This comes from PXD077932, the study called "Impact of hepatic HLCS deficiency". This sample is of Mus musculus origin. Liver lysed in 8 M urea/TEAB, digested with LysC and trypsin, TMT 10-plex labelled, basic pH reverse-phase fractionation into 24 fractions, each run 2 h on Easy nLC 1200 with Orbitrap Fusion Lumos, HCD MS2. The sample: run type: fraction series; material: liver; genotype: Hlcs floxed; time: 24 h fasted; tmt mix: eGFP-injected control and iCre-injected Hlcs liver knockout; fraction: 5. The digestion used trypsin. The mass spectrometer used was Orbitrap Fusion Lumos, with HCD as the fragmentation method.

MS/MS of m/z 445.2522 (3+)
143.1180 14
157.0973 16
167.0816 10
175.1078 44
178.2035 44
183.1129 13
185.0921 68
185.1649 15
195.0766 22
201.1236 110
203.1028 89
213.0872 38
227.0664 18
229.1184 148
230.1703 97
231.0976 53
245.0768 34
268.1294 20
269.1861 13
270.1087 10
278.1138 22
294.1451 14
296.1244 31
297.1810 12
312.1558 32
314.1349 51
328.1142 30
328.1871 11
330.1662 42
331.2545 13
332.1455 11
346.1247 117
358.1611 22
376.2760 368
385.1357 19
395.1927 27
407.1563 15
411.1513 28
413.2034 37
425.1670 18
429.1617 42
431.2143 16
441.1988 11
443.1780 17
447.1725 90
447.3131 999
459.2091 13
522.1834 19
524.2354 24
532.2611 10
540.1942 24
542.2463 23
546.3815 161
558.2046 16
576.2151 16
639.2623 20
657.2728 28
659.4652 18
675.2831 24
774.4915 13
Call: VETTEDLVAK[TMT6plex] (99%)
PTMs: a TMT 6/10/11-plex tag on K10
Theoretical neutral mass: 1332.7340 Da
Mass error: +0.6 ppm
Explained intensity: 83%
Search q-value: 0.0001
Protein's organism: Mus musculus
Residues the ladder does not order: V1-E2
Explained peaks:
175.11  int(TT-28)
185.09  int(TT-18)
201.12  a2
203.10  int(TT)
213.09  int(ET-18)
227.07  int(ED-18)
229.12  b2
230.17  cleaved tag
231.10  int(ET)
245.08  int(ED)
312.16  b3-18
314.13  int(ETT-18)
328.11  int(TED-18)
328.19  int(DLV)
330.17  b3
332.15  int(ETT)
346.12  int(TED)
358.16  int(EDL)
376.28  y1
413.20  b4-18
431.21  b4
447.17  int(TTED)
447.31  y2
459.21  int(TEDL)
542.25  b5-18
546.38  y3
657.27  b6-18
659.47  y4
675.28  b6
774.49  y5